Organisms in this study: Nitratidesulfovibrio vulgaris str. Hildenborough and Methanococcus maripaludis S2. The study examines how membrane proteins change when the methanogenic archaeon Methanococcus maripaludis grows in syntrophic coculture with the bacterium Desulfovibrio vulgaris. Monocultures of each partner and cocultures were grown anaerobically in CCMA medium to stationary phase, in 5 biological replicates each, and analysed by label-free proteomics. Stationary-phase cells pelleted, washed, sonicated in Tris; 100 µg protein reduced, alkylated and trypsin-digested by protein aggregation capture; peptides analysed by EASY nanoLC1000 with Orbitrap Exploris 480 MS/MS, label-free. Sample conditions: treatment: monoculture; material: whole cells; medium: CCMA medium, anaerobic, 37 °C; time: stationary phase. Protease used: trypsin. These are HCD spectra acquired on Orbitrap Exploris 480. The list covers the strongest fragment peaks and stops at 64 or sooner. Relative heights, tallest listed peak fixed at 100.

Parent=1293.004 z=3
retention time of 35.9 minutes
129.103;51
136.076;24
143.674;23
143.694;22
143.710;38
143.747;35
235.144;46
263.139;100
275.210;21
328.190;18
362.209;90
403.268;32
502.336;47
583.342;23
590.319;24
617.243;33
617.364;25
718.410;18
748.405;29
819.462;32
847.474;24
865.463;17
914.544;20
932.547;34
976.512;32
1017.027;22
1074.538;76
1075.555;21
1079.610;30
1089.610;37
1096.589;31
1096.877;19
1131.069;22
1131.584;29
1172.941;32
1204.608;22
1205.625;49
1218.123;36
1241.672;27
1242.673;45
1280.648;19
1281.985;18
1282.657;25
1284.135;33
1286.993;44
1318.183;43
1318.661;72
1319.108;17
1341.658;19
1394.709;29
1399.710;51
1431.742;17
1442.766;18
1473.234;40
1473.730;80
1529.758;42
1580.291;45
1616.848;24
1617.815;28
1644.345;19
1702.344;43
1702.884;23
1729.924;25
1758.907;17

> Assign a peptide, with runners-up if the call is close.
YVVLDKTLFYAEGGGQKYDIGQLNDIEVMDVQKK
Estimated confidence: confident, 99%

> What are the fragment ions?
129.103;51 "y(1)-H2O"
136.076;24 "Y immonium"
143.674;23 "unassigned"
143.694;22 "unassigned"
143.710;38 "unassigned"
143.747;35 "unassigned"
235.144;46 "a(2)"
263.139;100 "b(2)"
275.210;21 "y(2)"
328.190;18 "int VLD"
362.209;90 "b(3)"
403.268;32 "y(3)"
502.336;47 "y(4)"
583.342;23 "unassigned"
590.319;24 "b(5)"
617.243;33 "unassigned"
617.364;25 "y(5)"
718.410;18 "b(6)"
748.405;29 "y(6)"
819.462;32 "b(7)"
847.474;24 "y(7)"
865.463;17 "y(15)^2"
914.544;20 "b(8)-H2O"
932.547;34 "b(8)"
976.512;32 "y(8)"
1017.027;22 "b(18)^2"
1074.538;76 "b(19)^2"
1075.555;21 "unassigned"
1079.610;30 "b(9)"
1089.610;37 "y(9)"
1096.589;31 "unassigned"
1096.877;19 "unassigned"
1131.069;22 "b(20)^2"
1131.584;29 "unassigned"
1172.941;32 "unassigned"
1204.608;22 "y(10)"
1205.625;49 "y(32)^3"
1218.123;36 "y(22)^2"
1241.672;27 "unassigned"
1242.673;45 "b(10)"
1280.648;19 "unassigned"
1281.985;18 "unassigned"
1282.657;25 "y(23)^2"
1284.135;33 "unassigned"
1286.993;44 "precursor-H2O^3"
1318.183;43 "unassigned"
1318.661;72 "y(11)"
1319.108;17 "unassigned"
1341.658;19 "unassigned"
1394.709;29 "b(25)^2"
1399.710;51 "y(25)^2"
1431.742;17 "y(12)"
1442.766;18 "b(12)"
1473.234;40 "y(26)^2"
1473.730;80 "y(26)^2+i"
1529.758;42 "y(27)^2"
1580.291;45 "y(28)^2"
1616.848;24 "y(14)"
1617.815;28 "unassigned"
1644.345;19 "y(29)^2"
1702.344;43 "unassigned"
1702.884;23 "unassigned"
1729.924;25 "y(15)"
1758.907;17 "unassigned"